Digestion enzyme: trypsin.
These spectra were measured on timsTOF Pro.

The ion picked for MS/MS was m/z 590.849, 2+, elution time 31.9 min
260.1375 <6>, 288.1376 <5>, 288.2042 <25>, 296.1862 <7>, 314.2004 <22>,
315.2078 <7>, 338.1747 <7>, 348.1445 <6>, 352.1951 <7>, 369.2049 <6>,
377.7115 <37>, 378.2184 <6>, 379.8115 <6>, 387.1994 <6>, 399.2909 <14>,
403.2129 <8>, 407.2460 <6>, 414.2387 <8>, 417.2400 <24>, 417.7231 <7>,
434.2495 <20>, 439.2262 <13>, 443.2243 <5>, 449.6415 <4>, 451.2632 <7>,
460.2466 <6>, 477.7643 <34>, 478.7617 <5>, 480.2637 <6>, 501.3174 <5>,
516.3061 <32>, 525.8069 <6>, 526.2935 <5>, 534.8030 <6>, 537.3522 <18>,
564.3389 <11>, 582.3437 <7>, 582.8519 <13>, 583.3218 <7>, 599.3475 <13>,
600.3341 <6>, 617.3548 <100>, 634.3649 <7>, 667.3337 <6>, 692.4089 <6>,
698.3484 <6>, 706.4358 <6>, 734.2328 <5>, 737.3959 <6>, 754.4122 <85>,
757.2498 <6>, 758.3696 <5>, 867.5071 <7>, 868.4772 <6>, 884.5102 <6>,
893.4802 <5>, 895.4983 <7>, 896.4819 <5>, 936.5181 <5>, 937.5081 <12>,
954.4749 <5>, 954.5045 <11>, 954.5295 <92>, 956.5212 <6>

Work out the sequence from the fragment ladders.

Since the precursor at m/z 590.849 has charge 2+, its neutral mass is 1179.683 Da.

y series read C-terminus first; origin at water plus a proton (19.018):
y2 288.2042: +269.1864 = a gap that fits L/I + R (order open)
y3 417.2400: +129.0358 = E
y4 516.3061: +99.0661 = V
y5 617.3548: +101.0487 = T
y6 754.4122: +137.0574 = H
y7 867.5071: +113.0949 = L/I
y8 954.5295: +87.0224 = S
Gap between the last y ion and the whole peptide (MH+): 226.16 = a mass that would fit L/I + L/I

b series, N-terminal residue first, counted from a proton (1.007):
b(n) 314.2004: +313.1931 = a stretch that the mass alone does not identify
b(n) 564.3389: +250.1385 = a gap that fits H + L/I (order open)

What the steps support is (226.16 Da)SLHTVE(269.1864 Da); they leave the rest open. Read L as L or I.

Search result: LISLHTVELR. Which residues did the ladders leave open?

226.16: LI, 226.168 by calculation
269.1864: LR, 269.185 by calculation
The whole peptide comes to 1179.698 Da, against 1179.683 measured.

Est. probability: 0.99
Fragment ions: y_5 (617.3548); y_8 (954.5295); y_6 (754.4122); y_6(2+) (377.7115); y_8(2+) (477.7643); y_4 (516.3061); y_2 (288.2042); y_3 (417.2400); b_3 (314.2004); y_7(2+) (434.2495); internal SLHT (439.2262); y_5-18 (599.3475); y_8-17 (937.5081); b_5 (564.3389); parent-17(2+) (582.3437); y_7 (867.5071); internal ISLH (451.2632); internal LHT (352.1951); y_9-17(2+) (525.8069); y_6-17(2+) (369.2049); y_6-17 (737.3959); y_5-17 (600.3341); y_8-18 (936.5181)